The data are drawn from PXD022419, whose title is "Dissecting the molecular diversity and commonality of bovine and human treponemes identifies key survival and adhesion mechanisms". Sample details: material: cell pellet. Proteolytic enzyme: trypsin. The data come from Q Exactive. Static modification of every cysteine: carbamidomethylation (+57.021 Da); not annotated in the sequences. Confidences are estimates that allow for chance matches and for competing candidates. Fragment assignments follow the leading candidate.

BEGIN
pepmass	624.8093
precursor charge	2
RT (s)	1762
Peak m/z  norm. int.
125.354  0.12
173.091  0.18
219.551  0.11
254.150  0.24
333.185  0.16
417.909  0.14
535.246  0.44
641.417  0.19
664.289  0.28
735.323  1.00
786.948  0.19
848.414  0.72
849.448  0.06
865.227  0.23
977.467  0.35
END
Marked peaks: y3 +ASR at 333.185, y5 +SD at 535.246, y6 +E at 664.289, y7 +A at 735.323, y8 +I at 848.414, y9 +E at 977.467, b2 +AT at 173.091, b3-H2O at 254.150
Proposed sequence: ATVEIAESDASR
Estimated confidence: 0.99
Chemical formula: C50H85N15O22 | Error: +3.8 ppm | Matched intensity: 77% | Cleavages seen: 7 of 11 | Protein match: Efflux transporter, RND family, MFP subunit (HMPREF9195_01036, A0AA87NSP7) | Observed mass: 1247.604 Da | Order taken from the database: A1-T2, S8-D9, A10-R12